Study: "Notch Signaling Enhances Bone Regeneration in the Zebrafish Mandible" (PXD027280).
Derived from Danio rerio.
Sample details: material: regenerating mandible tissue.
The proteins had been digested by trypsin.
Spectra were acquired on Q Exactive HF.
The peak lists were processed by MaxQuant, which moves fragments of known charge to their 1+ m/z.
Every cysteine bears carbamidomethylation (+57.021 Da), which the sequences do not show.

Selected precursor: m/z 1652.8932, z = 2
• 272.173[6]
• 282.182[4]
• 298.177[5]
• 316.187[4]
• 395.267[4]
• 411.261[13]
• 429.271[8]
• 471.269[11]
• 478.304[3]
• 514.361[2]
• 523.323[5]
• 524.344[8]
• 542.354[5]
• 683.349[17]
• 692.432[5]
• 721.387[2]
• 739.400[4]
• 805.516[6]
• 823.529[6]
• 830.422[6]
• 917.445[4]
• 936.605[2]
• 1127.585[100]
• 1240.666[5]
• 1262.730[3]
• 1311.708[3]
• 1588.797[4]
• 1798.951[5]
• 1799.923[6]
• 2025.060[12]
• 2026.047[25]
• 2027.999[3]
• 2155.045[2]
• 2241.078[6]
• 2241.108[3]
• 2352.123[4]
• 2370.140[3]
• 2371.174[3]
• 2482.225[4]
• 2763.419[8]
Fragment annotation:
m/z 272.173: y2 +PR
m/z 471.269: y4 +AQ
m/z 683.349: y6 +PD
m/z 830.422: y7 +F
m/z 917.445: y8 +S
m/z 1127.585: y10 +PL
m/z 1240.666: y11 +I
m/z 1311.708: y12 +A
m/z 1588.797: y14 +YN
m/z 1798.951: y16 +PI
m/z 2025.060: y18 +PE
m/z 2241.108: y20 +SE
m/z 2482.225: y22 +IQ
m/z 2763.419: y25 +PAL
m/z 316.187: b3 +TIT
m/z 429.271: b4 +I
m/z 542.354: b5 +L
m/z 823.529: b8 +PAL
m/z 936.605: b9 +I
m/z 2352.123: y21-NH3
m/z 298.177: b3-H2O
m/z 411.261: b4-H2O
m/z 524.344: b5-H2O
m/z 692.432: b7-H2O
m/z 805.516: b8-H2O
m/z 1262.730: b12-H2O
m/z 514.361: a5
m/z 282.182: int. LPA
m/z 395.267: int. ILPA
m/z 523.323: int. PALIQ
m/z 2026.047: y18 isotope
Best match: TITILPALIQSEPEPIYNAIPLSFPDAQPR [99%]
Formula: C153H242N36O45; Monoisotopic mass: 3303.7755 Da; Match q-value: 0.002; Order taken from the database: T1-T3, P6-L8, S11-E12, P13-E14, P15-I16, Y17-N18, P21-L22, P25-D26, A27-Q28, P29-R30